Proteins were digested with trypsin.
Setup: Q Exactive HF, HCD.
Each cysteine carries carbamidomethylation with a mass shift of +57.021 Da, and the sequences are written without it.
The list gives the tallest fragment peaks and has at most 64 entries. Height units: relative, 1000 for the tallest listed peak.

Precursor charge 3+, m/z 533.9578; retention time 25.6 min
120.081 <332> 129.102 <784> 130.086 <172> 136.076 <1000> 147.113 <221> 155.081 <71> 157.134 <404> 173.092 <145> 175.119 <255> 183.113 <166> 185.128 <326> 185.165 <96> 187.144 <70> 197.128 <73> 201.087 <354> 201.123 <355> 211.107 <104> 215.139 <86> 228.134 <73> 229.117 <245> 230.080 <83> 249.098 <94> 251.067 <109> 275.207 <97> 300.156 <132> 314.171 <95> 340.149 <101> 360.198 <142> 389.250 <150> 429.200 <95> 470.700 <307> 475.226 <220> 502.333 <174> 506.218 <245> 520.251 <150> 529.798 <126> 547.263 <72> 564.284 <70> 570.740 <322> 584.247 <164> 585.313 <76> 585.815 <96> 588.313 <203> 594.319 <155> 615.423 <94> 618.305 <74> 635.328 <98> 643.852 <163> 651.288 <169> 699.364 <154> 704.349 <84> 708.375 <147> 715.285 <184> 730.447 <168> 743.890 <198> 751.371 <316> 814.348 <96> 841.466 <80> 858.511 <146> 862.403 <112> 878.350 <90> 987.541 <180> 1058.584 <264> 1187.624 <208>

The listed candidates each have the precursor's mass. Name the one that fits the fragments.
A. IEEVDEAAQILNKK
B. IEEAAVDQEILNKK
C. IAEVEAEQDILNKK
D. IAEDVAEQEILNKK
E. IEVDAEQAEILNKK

Chosen: C (IAEVEAEQDILNKK). The b and y ions that match come to 6 for A, 7 for B, 17 for C, 11 for D and 6 for E.

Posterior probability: 99%
Peak identities: {"147.113": "y1", "275.207": "y2", "389.250": "y3", "502.333": "y4", "615.423": "y5", "730.447": "y6", "858.511": "y7", "987.541": "y8", "1058.584": "y9", "529.798": "y9^2+", "1187.624": "y10", "594.319": "y10^2+", "643.852": "y11^2+", "708.375": "y12^2+", "743.890": "y13^2+", "185.128": "b2", "314.171": "b3", "129.102": "y1-H2O", "130.086": "y1-NH3", "841.466": "y7-NH3", "585.313": "y10-H2O^2+", "699.364": "y12-H2O^2+", "157.134": "a2", "300.156": "internal AEV", "429.200": "internal AEVE", "585.815": "y10-H2O^2+ M+1"}